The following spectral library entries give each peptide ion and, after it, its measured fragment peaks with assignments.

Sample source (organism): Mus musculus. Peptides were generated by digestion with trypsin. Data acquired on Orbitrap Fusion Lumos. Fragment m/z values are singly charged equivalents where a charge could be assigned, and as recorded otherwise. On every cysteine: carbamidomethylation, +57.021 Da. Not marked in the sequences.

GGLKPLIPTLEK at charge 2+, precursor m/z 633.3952
[120.080, 3%] [129.101, 82%] [y1-H2O] [129.113, 3%] [130.085, 4%] [y1-NH3] [136.075, 3%] [147.112, 9%] [y1]
[171.148, 4%] [178.053, 3%] [181.096, 3%] [183.148, 4%] [int(PL-CO)] [207.112, 5%] [211.143, 9%] [int(PL)]
[228.133, 3%] [b3] [240.133, 3%] [242.185, 7%] [int(LK)] [246.125, 3%] [258.144, 10%] [y2-H2O] [276.154, 6%] [y2]
[294.180, 5%] [int(IPT-H2O)] [312.191, 3%] [int(IPT)] [324.227, 7%] [int(PLI)] [389.240, 5%] [y3] [441.234, 11%] [int(PTLE)] [452.324, 3%] [int(LKPL)]
[522.329, 4%] [int(PLIPT)] [569.329, 7%] [y5-H2O] [587.340, 70%] [y5] [635.414, 6%] [int(PLIPTL)] [679.451, 19%] [b7] [700.422, 9%] [y6]
[764.457, 5%] [795.403, 3%] [813.504, 4%] [y7] [860.556, 3%] [877.551, 8%] [b9] [892.550, 5%] [y8-H2O]
[907.486, 3%] [910.562, 100%] [y8] [1038.657, 11%] [y9] [1265.781, 26%] [precursor]
Confidence: 99%

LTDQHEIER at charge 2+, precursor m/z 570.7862
[110.071, 8%] [Imm-H] [129.102, 20%] [136.076, 20%] [142.123, 5%] [147.113, 16%] [175.119, 20%] [y1]
[177.102, 6%] [187.144, 10%] [a2] [193.097, 14%] [197.129, 7%] [b2-H2O] [205.097, 8%] [215.139, 14%] [b2]
[230.114, 6%] [243.135, 6%] [int(EI)] [244.166, 11%] [262.119, 17%] [304.163, 7%] [y2] [310.176, 12%]
[312.156, 6%] [b3-H2O] [342.179, 9%] [y5^2] [343.201, 14%] [367.199, 19%] [417.247, 12%] [y3] [440.214, 6%] [b4-H2O]
[458.226, 17%] [b4] [472.243, 7%] [536.254, 9%] [546.290, 31%] [y4] [553.280, 14%] [683.349, 44%] [y5]
[746.903, 10%] [793.385, 47%] [811.408, 24%] [y6] [926.434, 57%] [y7] [1009.467, 10%] [y8-H2O] [1027.484, 61%] [y8]
[1037.463, 7%] [1106.536, 6%] [1122.556, 10%] [1140.575, 100%] [precursor]
Confidence: 99%

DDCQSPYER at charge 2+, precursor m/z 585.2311
[110.071, 8%] [129.102, 15%] [133.043, 24%] [Imm-C(cam)] [136.076, 13%] [Imm-Y] [147.113, 8%] [150.058, 9%]
[175.119, 29%] [y1] [178.053, 8%] [185.056, 15%] [200.139, 9%] [202.083, 10%] [203.066, 10%] [a2]
[207.113, 21%] [219.080, 12%] [231.061, 14%] [b2] [235.108, 10%] [237.091, 15%] [248.088, 10%]
[268.167, 13%] [272.123, 12%] [289.097, 13%] [int(CQ)] [311.208, 8%] [325.188, 25%] [333.123, 21%]
[339.203, 20%] [374.242, 8%] [391.094, 13%] [b3] [401.215, 13%] [410.277, 35%] [414.271, 31%]
[438.272, 30%] [471.296, 14%] [547.255, 7%] [y4-NH3] [564.279, 79%] [y4] [651.311, 100%] [y5] [762.343, 24%] [y6-NH3]
[779.369, 47%] [y6] [804.409, 15%] [939.398, 19%] [y7] [1150.582, 11%]
Confidence: 99%

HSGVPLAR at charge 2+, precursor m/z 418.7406
[100.112, 10%] [110.071, 100%] [Imm-H] [129.102, 27%] [130.086, 5%] [133.043, 5%] [136.076, 15%]
[143.118, 6%] [147.113, 9%] [152.082, 7%] [158.093, 9%] [y1-NH3] [175.119, 38%] [y1] [180.077, 6%]
[183.150, 10%] [int(PL-CO)] [187.108, 7%] [197.104, 11%] [a2] [211.145, 9%] [int(PL)] [225.099, 22%] [b2] [229.130, 7%] [y2-NH3]
[247.109, 7%] [272.071, 5%] [282.121, 5%] [b3] [282.182, 9%] [int(PLA)] [301.130, 8%] [310.178, 8%]
[326.209, 6%] [335.185, 6%] [381.190, 8%] [b4] [397.168, 9%] [439.268, 30%] [y4-NH3] [446.274, 10%]
[447.238, 8%] [456.295, 32%] [y4] [475.243, 7%] [545.342, 23%] [612.385, 45%] [y6] [681.401, 7%] [y7-H2O]
[699.417, 98%] [y7] [708.406, 23%] [709.402, 31%] [818.467, 11%]
Confidence: 99%